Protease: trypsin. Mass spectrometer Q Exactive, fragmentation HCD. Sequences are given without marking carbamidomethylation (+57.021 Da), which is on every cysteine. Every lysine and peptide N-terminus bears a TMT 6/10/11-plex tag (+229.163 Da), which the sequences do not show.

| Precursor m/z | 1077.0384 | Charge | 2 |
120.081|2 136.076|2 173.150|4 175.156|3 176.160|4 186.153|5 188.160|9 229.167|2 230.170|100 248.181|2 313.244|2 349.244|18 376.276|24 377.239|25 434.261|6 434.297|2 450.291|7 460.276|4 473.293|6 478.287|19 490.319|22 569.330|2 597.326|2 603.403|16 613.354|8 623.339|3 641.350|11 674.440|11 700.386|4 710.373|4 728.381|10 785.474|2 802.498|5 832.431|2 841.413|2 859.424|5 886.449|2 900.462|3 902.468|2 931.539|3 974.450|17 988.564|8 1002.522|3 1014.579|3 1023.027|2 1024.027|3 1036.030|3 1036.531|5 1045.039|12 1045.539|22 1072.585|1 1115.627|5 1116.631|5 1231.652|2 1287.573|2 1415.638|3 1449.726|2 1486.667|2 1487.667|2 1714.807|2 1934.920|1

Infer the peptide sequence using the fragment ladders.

Precursor m/z 1077.0384 at 2+ works out to 2152.062 Da neutral mass.

y ladder from the C-terminus, baseline water + proton = 19.018:
y1 376.276: +357.258 = K(+229.16)
y2 490.319: +114.043 = N
y3 603.403: +113.084 = L/I
y4 674.440: +71.037 = A
y5 802.498: +128.058 = Q
y6 931.539: +129.041 = E
Intact peptide (MH+) less the final y ion: 1221.53 = residues left unassigned

b ladder, starting at 1.007 for a proton, read from the N-terminus:
b1 377.239: +376.232 = F with the terminal +229.16
b2 478.287: +101.048 = T
b3 641.350: +163.063 = Y
b4 728.381: +87.031 = S
b5 859.424: +131.043 = M
b6 974.450: +115.026 = D

From b 974.450, y 931.539 and the neutral mass: 248.09 = a gap that fits M(+15.99) + T (order open)

Together the steps give FTYSMD{248.09}EQALNK, with each open stretch written as its mass. L is written for L/I.

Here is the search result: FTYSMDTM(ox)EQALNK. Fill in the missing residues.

248.09 Da is TM(ox), whose residues add up to 248.083.
The peptide's calculated mass is 2152.059 Da.

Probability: 99%
Peaks accounted for:
mz,ion
376.28,y1
490.32,y2
603.40,y3
674.44,y4
802.50,y5
931.54,y6
377.24,b1
478.29,b2
641.35,b3
728.38,b4
859.42,b5
974.45,b6
473.29,y2-NH3
785.47,y5-NH3
1014.58,y7-CH4SO
1115.63,y8-CH4SO
460.28,b2-H2O
623.34,b3-H2O
710.37,b4-H2O
841.41,b5-H2O
1287.57,b9-CH4SO
1415.64,b10-CH4SO
1486.67,b11-CH4SO
349.24,a1
450.29,a2
613.35,a3
700.39,a4
1045.04,parent-CH4SO^2
120.08,F immonium
136.08,Y immonium
230.17,cleaved tag
1045.54,parent-CH4SO^2 isotope
1116.63,y8-CH4SO isotope
1487.67,b11-CH4SO isotope